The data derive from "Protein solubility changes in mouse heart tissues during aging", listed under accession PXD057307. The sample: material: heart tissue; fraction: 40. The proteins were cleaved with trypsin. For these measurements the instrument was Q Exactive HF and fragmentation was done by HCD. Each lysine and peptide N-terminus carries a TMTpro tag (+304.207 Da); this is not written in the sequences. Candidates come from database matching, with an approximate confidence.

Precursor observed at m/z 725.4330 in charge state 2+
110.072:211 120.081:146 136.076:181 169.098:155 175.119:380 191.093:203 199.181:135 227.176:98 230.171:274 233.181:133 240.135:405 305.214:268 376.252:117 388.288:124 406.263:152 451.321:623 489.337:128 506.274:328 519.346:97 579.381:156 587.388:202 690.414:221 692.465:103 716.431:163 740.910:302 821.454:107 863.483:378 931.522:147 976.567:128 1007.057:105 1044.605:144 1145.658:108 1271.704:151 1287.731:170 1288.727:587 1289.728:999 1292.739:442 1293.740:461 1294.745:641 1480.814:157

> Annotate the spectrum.
ion	m/z
y1	175.119
cleaved tag	305.214
b1	406.263
b2	519.346
y5	587.388
y6	716.431
b5	863.483
y8	931.522
b6	976.567
y9	1044.605

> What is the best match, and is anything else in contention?
TLSQELVSLR, very strong

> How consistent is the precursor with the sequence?
The calculated m/z comes out at 725.4334, for an error of -0.6 ppm.

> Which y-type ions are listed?
y1, y5, y6, y8 and y9.